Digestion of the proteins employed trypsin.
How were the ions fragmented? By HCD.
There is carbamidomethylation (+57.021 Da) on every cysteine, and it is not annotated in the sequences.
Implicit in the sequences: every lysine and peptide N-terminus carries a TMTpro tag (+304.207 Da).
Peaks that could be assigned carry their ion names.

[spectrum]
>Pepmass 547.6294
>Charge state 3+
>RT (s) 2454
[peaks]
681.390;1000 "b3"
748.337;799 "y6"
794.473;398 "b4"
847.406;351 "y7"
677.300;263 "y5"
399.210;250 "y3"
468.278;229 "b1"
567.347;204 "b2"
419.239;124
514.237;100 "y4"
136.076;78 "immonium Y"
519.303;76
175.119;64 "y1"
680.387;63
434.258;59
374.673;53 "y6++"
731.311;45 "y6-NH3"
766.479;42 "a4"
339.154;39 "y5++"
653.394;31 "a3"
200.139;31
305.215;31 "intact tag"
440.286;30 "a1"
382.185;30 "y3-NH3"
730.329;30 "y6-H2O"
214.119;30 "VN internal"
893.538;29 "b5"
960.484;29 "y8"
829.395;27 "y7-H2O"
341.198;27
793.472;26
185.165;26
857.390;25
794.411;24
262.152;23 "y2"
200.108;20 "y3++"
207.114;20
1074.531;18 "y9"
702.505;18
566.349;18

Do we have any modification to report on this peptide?
The answer is no.

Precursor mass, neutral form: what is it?
By the relation M = (m/z − 1.00728) × 3, M is 1639.866 Da.

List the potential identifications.
YVNIVAYDHSR
Confidence: confident, 99%